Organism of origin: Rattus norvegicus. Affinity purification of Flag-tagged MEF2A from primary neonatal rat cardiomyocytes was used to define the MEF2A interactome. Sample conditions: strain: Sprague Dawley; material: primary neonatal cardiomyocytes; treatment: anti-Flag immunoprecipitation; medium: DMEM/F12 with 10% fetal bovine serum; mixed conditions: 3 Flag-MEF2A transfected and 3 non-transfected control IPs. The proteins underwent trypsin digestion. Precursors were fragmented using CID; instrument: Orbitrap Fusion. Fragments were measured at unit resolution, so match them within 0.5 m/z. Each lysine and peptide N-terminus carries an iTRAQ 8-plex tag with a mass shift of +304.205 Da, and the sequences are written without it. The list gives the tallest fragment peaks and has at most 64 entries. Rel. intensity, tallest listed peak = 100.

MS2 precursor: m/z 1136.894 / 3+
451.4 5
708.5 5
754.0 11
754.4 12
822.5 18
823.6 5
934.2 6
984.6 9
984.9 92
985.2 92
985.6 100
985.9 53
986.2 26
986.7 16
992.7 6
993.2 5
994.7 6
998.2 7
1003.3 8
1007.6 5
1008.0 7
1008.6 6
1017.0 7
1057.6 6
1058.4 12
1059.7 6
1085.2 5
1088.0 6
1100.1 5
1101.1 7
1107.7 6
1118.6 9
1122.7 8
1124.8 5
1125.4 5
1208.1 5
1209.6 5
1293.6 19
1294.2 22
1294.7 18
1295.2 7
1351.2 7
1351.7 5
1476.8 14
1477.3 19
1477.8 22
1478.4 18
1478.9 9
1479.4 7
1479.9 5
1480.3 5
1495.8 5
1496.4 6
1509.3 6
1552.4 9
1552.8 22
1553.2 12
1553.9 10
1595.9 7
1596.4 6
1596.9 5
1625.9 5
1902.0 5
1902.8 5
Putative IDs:
- SGPFGQIFRPDNFVFGQSGAGN(deam)NWAK picked at isotope +1 - 0.25
- SGPFGQIFRPDN(deam)FVFGQSGAGN(deam)NWAK - 0.20
- SGPFGQ(deam)IFRPDNFVFGQSGAGN(deam)NWAK - 0.15
- SGPFGQIFRPDNFVFGQ(deam)SGAGN(deam)NWAK - 0.10
Fragment ions for the first candidate:
451.4 5 y1
708.5 5 y3
754.0 11 b11(2+)
754.4 12 unknown
822.5 18 y4
823.6 5 y4+i
934.2 6 b14(2+)
984.6 9 unknown
984.9 92 unknown
985.2 92 unknown
985.6 100 unknown
985.9 53 unknown
986.2 26 unknown
986.7 16 unknown
992.7 6 unknown
993.2 5 unknown
994.7 6 y6
998.2 7 unknown
1003.3 8 unknown
1007.6 5 b15(2+)
1008.0 7 unknown
1008.6 6 unknown
1017.0 7 unknown
1057.6 6 y17(2+)
1058.4 12 unknown
1059.7 6 unknown
1085.2 5 unknown
1088.0 6 unknown
1100.1 5 b17(2+)
1101.1 7 unknown
1107.7 6 unknown
1118.6 9 unknown
1122.7 8 y8
1124.8 5 unknown
1125.4 5 unknown
1208.1 5 unknown
1209.6 5 y9
1293.6 19 b22(2+)
1294.2 22 unknown
1294.7 18 unknown
1295.2 7 unknown
1351.2 7 unknown
1351.7 5 unknown
1476.8 14 unknown
1477.3 19 unknown
1477.8 22 unknown
1478.4 18 unknown
1478.9 9 unknown
1479.4 7 unknown
1479.9 5 unknown
1480.3 5 unknown
1495.8 5 unknown
1496.4 6 unknown
1509.3 6 unknown
1552.4 9 unknown
1552.8 22 unknown
1553.2 12 unknown
1553.9 10 unknown
1595.9 7 unknown
1596.4 6 unknown
1596.9 5 unknown
1625.9 5 unknown
1902.0 5 y15
1902.8 5 unknown